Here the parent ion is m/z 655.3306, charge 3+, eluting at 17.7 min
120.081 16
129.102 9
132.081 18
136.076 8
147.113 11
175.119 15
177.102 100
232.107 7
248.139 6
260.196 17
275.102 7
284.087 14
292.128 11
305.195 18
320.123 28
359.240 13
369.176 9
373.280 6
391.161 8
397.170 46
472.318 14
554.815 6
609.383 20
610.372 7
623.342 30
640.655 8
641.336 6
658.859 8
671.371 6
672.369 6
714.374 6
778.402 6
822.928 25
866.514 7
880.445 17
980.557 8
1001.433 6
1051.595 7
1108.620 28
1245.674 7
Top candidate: [Carbamidomethyl]-FDAEQAHGANSGIHIALR
Probability correct: 0.85
Bond coverage: 13 of 17; Neutral mass: 1962.970 Da; Residues whose order the peaks leave open: E4-Q5, S11-I13, A16-L17
Ion assignments: 120.081 = imm. F, 175.119 = y(1), 177.102 = a(1), 292.128 = a(2), 305.195 = y(5)²⁺, 320.123 = b(2), 359.240 = y(3), 391.161 = b(3), 472.318 = y(4), 554.815 = y(11)²⁺, 609.383 = y(5), 623.342 = y(12)²⁺, 658.859 = y(13)²⁺, 714.374 = y(14)-NH3²⁺, 778.402 = y(15)-H2O²⁺, 822.928 = y(16)²⁺, 866.514 = y(8), 880.445 = y(17)²⁺, 980.557 = y(9), 1051.595 = y(10), 1108.620 = y(11), 1245.674 = y(12)

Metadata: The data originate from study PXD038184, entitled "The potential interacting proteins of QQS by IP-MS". The sample is from Arabidopsis thaliana. The proteins had been digested by trypsin. These are HCD spectra acquired on LTQ.